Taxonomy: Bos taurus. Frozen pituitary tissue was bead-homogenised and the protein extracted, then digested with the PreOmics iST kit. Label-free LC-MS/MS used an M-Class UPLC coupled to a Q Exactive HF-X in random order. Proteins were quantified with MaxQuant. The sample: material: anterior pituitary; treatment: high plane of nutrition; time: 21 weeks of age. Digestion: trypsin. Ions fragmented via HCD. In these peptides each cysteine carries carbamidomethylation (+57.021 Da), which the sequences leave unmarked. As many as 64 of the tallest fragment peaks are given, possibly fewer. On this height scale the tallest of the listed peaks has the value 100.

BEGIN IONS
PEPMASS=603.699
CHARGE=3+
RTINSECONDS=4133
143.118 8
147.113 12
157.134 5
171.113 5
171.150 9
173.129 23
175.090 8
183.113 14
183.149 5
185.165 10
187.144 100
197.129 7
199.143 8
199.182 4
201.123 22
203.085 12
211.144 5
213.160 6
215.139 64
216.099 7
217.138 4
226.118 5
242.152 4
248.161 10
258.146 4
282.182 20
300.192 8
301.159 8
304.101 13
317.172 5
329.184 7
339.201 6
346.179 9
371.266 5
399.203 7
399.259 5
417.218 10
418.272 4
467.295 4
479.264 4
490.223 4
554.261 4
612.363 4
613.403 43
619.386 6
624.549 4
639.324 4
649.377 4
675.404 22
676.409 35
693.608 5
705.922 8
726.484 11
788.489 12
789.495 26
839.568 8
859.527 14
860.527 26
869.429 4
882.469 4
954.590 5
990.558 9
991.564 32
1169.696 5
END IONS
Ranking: {"VTVVLGASQDIIPQLKK": "99%"}
Theoretical neutral mass: 1808.0771 Da | Share of listed intensity explained: 29% | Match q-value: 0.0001 | Protein match: Catechol O-methyltransferase (COMT, A7MBI7) | Position in protein: 163-179 | Measured neutral mass: 1808.075 Da | Order not shown by the fragments: V1-T2, G6-A7, S8-Q9, P13-K16
Annotated peaks: 147.113: y1, 613.403: y5, 726.484: y6, 839.568: y7, 954.590: y8, 1169.696: y10, 649.377: y12++, 705.922: y13++, 201.123: b2, 300.192: b3, 399.259: b4, 371.266: y3-NH3, 612.363: y11-NH3++, 183.113: b2-H2O, 282.182: b3-H2O, 173.129: a2, 216.099: internal GAS, 242.152: internal LGA, 329.184: internal LGAS, 339.201: internal IPQ, 467.295: internal PQLK
Probable co-eluting peptide: TLMALGSLAVTK (2+), giving 215.139: b2, 248.161: y2, 346.179: b3, 417.218: b4, 675.404: y7, 788.489: y8, 859.527: y9, 990.558: y10